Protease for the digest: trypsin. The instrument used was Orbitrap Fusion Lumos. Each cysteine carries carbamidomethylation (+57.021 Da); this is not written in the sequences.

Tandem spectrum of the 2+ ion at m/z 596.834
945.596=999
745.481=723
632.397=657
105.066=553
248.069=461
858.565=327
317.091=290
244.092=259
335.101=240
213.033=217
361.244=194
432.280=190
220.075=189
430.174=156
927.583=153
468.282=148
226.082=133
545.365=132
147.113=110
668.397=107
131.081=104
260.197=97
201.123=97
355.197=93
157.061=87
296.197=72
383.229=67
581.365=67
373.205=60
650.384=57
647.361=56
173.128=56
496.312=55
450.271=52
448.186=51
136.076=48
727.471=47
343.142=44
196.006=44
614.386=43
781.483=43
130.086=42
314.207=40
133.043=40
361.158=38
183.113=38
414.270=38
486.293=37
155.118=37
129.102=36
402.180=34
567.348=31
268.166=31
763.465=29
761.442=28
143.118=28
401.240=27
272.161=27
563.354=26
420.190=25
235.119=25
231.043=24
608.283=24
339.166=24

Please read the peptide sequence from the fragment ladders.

For the precursor at m/z 596.834 in charge state 2+, the neutral mass is 1191.653 Da.

y ions in order from the C-terminus, measured from water plus a proton (19.018):
y1 147.113: +128.095 = K
y2 260.197: +113.084 = L/I
y3 361.244: +101.047 = T
y4 432.280: +71.036 = A
y5 545.365: +113.085 = L/I
y6 632.397: +87.032 = S
y7 745.481: +113.084 = L/I
y8 858.565: +113.084 = L/I
y9 945.596: +87.031 = S
MH+ - last y ion: 247.06 = maybe C(+57.02) + S; order not shown

The b series goes from the N-terminus, and its starting value is a proton (1.007):
b2 248.069: +247.062 = maybe C(+57.02) + S; order not shown
b3 335.101: +87.032 = S
b4 448.186: +113.085 = L/I

Putting the steps together: [247.062]SLLSLATLK. This is not a full sequence. Any L could be I.

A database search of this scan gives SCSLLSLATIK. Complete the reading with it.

- SC[Carbamidomethyl]: calculated 247.063, observed 247.062
The whole peptide comes to 1191.653 Da, against 1191.653 measured.

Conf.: firm, 99%
Ion assignments:
y9: 945.596
y7: 745.481
y6: 632.397
b2: 248.069
y8: 858.565
b3-H2O: 317.091
b3: 335.101
y3: 361.244
y4: 432.280
a2: 220.075
b4-H2O: 430.174
y9-H2O: 927.583
y5: 545.365
y1: 147.113
y2: 260.197
internal SL: 201.123
internal SLL-H2O: 296.197
internal SLAT: 373.205
internal SL-CO: 173.128
b4: 448.186
y7-H2O: 727.471
y6-H2O: 614.386
y1-NH3: 130.086
internal SLL: 314.207
C(cam) immonium: 133.043
internal SL-H2O: 183.113
y4-H2O: 414.270
y1-H2O: 129.102
internal SLLS: 401.240
internal SLA: 272.161
a4: 420.190